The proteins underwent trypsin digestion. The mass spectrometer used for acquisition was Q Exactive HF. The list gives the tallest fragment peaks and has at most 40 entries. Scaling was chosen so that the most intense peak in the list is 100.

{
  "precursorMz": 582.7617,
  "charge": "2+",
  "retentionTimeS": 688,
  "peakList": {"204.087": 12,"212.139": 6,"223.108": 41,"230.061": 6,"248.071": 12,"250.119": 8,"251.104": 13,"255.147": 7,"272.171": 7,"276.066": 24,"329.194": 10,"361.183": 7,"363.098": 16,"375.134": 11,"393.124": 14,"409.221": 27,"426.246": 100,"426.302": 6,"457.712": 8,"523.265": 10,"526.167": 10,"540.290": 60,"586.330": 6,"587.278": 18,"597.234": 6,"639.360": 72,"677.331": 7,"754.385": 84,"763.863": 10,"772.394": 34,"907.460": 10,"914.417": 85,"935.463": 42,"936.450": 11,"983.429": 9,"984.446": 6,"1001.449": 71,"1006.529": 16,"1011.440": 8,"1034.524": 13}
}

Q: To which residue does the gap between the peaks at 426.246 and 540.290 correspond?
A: The separation is 114.044, consistent with asparagine (N) at residue mass 114.043.

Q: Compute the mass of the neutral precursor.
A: Applying (m/z − 1.00728) × 2 yields 1163.509 Da.

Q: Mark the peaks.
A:
ion	m/z
y2 +PR	272.171
y3 +G	329.194
y4 +P	426.246
y5 +N	540.290
y6 +V	639.360
y7 +D	754.385
y8 +C[Carbamidomethyl]	914.417
y8++	457.712
y9 +S	1001.449
b2 +YS	251.104
b4 +C[Carbamidomethyl]D	526.167
y2-NH3	255.147
y4-NH3	409.221
y5-NH3	523.265
b3-H2O	393.124
a2	223.108
internal SC[Carbamidomethyl]-H2O	230.061
internal SC[Carbamidomethyl]	248.071
internal C[Carbamidomethyl]D	276.066
internal SC[Carbamidomethyl]D	363.098
internal C[Carbamidomethyl]DV	375.134

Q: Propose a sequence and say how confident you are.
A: YSC[Carbamidomethyl]DVNPGPR
Probability: 0.99

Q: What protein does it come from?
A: Uncharacterized protein LOC113513041 (LOC113513041, A0ABM3MBL0), residues 559 to 568; the same sequence is also encoded elsewhere (other genes: 1).

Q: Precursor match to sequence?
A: Referenced to the computed m/z of 582.7588, the error is +5.1 ppm.

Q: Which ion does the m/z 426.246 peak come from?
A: At m/z 426.246: y4, corresponding to the last 4 residues (PGPR), charge 1+.